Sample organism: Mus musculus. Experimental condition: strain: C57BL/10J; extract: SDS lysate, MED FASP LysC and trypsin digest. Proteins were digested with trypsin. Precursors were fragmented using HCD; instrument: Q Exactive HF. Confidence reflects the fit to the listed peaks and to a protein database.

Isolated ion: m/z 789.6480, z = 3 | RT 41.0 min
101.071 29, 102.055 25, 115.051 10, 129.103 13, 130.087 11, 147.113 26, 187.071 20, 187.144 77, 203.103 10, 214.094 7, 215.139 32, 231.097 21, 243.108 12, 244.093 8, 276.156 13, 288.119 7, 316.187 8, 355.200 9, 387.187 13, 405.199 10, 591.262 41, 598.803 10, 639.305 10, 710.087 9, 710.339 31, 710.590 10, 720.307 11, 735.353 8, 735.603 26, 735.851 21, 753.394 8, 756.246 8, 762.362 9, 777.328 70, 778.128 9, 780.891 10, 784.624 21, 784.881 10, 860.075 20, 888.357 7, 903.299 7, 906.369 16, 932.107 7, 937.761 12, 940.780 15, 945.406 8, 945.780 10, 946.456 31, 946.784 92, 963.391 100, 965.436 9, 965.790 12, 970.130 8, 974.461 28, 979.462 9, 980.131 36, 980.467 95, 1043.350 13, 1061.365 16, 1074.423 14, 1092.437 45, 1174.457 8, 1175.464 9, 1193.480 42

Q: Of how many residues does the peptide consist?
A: A total of 23 residues.

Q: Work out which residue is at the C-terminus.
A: Lysine, K.

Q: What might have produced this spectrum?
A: GGQDDDDAETGLTEGEGEGEEEK
Match confidence: 0.99

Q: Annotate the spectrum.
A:
101.071 → imm(Q)
102.055 → imm(E)
115.051 → b2
129.103 → y1-H2O
130.087 → y1-NH3
147.113 → y1
203.103 → y3^2
243.108 → b3
244.093 → int GEG
276.156 → y2
288.119 → int ETG
387.187 → y3-H2O
405.199 → y3
591.262 → y5
720.307 → y6
756.246 → b8-H2O
777.328 → y7
888.357 → y8-H2O
903.299 → b9
906.369 → y8
963.391 → y9
1043.350 → b11-H2O
1061.365 → b11
1074.423 → y10-H2O
1092.437 → y10
1174.457 → b12
1175.464 → y11-H2O
1193.480 → y11